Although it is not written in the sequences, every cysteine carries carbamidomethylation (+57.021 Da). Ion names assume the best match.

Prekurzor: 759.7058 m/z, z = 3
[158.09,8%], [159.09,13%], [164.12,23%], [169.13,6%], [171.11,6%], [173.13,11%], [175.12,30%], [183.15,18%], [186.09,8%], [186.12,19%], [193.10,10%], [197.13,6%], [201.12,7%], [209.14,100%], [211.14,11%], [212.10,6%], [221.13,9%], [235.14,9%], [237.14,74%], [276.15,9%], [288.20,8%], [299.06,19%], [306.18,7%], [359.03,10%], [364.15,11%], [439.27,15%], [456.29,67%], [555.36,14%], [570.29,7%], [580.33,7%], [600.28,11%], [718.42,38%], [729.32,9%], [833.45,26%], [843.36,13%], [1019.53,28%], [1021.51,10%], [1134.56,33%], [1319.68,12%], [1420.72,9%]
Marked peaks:
ion	m/z
y1	175.12
y4	456.29
y5	555.36
y6	718.42
y7	833.45
y8	1019.53
y9	1134.56
y11	1319.68
y12	1420.72
b2	237.14
b5	600.28
b6	729.32
y1-17	158.09
y4-17	439.27
a2	209.14
int(VP-28)	169.13
int(VT-28)	173.13
int(PL-28)	183.15
int(GK)	186.12
int(VP)	197.13
int(VT)	201.12
int(PL)	211.14
int(TFD)	364.15
W immonium	159.09
First choice: HVTFDEQTGKDWDYVPLAR
Confidence: 0.99
Alternative assignments: none in contention
Chemical formula: C103H149N27O32
Theoretical neutral mass: 2276.0862 Da
Precursor mass error: +4.1 ppm
Share of listed intensity explained: 78%
Backbone bonds with an ion: 12 of 18
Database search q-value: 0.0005
Protein: Uncharacterized protein (NITMOv2_1173, A0A0K2G9R6)
Location: 355-373
Protein's organism: Nitrospira moscoviensis
Measured neutral mass: 2276.096 Da

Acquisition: The sample derives from Nitrospira moscoviensis. Experimental condition: strain: M-1; genome: NZ_CP011801.1; material: cells; medium: NOB mineral salts medium with nitrite; setting: membrane bioreactor, steady state; extract: membrane protein fraction (DDM solubilised). Digestion: trypsin. Data acquired on Q Exactive.